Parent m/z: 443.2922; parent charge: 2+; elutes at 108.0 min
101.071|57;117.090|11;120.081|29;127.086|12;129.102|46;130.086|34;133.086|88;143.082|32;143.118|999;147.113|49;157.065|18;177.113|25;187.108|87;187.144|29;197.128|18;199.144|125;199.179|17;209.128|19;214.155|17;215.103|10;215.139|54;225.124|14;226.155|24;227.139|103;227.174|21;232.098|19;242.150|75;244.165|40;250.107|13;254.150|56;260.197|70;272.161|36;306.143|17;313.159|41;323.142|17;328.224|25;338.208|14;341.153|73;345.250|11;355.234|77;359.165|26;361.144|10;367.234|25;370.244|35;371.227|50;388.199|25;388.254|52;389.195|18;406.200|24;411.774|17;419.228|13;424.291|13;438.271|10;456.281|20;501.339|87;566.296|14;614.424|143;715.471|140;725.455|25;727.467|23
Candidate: (cam)-LTLLQLK (confidence 85%)
Mods: carbamidomethylation on the N-terminus; Molecular formula: C41H76N10O11; Mass error: +0.4 ppm; Intensity explained: 69%; Bonds covered: 6 of 6; Neutral mass: 884.570 Da; Stretches of unproven order: none
Labelled peaks: {"imm(Q)": 101.071, "y1-H2O": 129.102, "y1-NH3": 130.086, "a1": 143.118, "y1": 147.113, "TL-CO internal": 187.144, "TL-H2O internal": 197.128, "LL-CO internal": 199.179, "LQ-CO internal": 214.155, "TL internal": 215.139, "LL internal": 227.174, "LQ internal": 242.150, "a2": 244.165, "b2-H2O": 254.150, "y2": 260.197, "b2": 272.161, "TLL internal": 328.224, "LLQ internal": 355.234, "b3-H2O": 367.234, "y3-H2O": 370.244, "y3-NH3": 371.227, "y3": 388.254, "TLLQ internal": 456.281, "y4": 501.339, "y5": 614.424, "y6": 715.471}

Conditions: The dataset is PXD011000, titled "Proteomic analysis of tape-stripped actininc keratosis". The sample analysed here came from Homo sapiens. Recorded for this sample: material: skin stratum corneum (tape strip); clinical group: normal skin. Protease used: trypsin. Instrument = Q Exactive; fragmentation = HCD.